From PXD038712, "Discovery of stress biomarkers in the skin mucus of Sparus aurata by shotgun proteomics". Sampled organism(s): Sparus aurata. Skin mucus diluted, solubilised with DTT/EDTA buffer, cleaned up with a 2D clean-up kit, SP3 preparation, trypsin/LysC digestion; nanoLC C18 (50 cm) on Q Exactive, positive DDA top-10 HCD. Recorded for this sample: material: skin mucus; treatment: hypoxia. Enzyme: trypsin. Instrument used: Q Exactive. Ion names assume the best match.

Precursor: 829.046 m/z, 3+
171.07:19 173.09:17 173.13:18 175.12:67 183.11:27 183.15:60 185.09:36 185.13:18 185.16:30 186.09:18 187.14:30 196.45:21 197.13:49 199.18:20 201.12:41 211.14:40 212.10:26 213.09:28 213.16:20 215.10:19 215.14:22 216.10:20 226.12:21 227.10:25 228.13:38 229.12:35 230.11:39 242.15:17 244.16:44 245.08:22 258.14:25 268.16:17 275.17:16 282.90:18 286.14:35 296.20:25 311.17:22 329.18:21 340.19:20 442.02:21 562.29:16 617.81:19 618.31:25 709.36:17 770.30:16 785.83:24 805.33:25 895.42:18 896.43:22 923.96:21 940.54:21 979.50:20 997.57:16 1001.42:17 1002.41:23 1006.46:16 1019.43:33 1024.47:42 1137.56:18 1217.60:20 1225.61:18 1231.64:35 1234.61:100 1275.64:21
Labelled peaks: b2-H2O 212.10, b2-NH3 213.09, b2 230.11, y2-NH3 258.14, y2 275.17, AVD internal 286.14, PIE internal 340.19, y4 562.29, y10^2+ 617.81, y10^2+ isotope 618.31, y5 709.36, b8 805.33, y7 895.42, b10-H2O 1001.42, y8-H2O 1006.46, b10 1019.43, y8 1024.47, y9 1137.56, y10 1234.61
Peptide: QTSQDSSAVDMTPIEADFTWQK (90%)
Modified residues: none | Elemental formula: C106H161N27O40S | Bonds covered: 10 of 21 | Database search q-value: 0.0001 | Source protein: DENN domain containing 4C (DENND4C, A0A671YX40) | Residues: 532-553 | Order taken from the database: Q1-T2, S3-A8, V9-D10, M11-T12, A16-D17, T19-W20, Q21-K22